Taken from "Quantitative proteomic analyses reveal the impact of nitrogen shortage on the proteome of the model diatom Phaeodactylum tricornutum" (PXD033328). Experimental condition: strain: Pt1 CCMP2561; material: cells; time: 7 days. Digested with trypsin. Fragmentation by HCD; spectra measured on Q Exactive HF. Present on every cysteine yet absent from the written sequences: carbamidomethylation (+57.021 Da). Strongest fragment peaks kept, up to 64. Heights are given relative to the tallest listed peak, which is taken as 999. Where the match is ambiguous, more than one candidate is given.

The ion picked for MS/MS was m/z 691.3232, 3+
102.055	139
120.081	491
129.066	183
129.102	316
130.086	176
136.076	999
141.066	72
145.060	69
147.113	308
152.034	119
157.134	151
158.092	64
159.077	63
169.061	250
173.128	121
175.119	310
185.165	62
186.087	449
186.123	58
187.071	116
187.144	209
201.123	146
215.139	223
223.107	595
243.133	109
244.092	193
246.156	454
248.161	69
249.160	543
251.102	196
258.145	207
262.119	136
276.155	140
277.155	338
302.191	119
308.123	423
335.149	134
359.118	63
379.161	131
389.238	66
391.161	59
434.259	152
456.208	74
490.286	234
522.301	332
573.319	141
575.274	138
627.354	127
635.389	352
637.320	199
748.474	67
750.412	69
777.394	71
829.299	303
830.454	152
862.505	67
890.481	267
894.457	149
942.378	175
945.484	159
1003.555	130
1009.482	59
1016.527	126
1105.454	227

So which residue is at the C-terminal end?
Residue: lysine (K).

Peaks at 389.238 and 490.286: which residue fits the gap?
Measured gap 101.048 versus residue mass 101.048: a match to threonine (T).

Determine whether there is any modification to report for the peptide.
Yep: oxidation on M15.

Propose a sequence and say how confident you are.
GQFNEDSTLADGSLM[Oxidation]TIEK 99%

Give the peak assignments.
immonium E = 102.055; immonium F = 120.081; y1-H2O+ = 129.102; y1-NH3+ = 130.086; y1+ = 147.113; a2+ = 158.092; b2-NH3+ = 169.061; b2+ = 186.087; internal ADG = 244.092; y2-H2O+ = 258.145; y2+ = 276.155; internal NED = 359.118; y3+ = 389.238; internal FNE = 391.161; y4+ = 490.286; y5-CH4SO+ = 573.319; y5+ = 637.320; y6+ = 750.412; y8-CH4SO+ = 830.454; y8+ = 894.457; y9-CH4SO+ = 945.484; y9+ = 1009.482; y10-CH4SO+ = 1016.527

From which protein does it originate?
Enoyl-[acyl-carrier-protein] reductase (NADH) (PTTT1_LOCUS28402, A0A8J9S8F9), residues 57 to 75.

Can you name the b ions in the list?
b2.

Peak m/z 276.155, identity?
m/z 276.155: y2+, the last 2 residues (EK), charge 1+.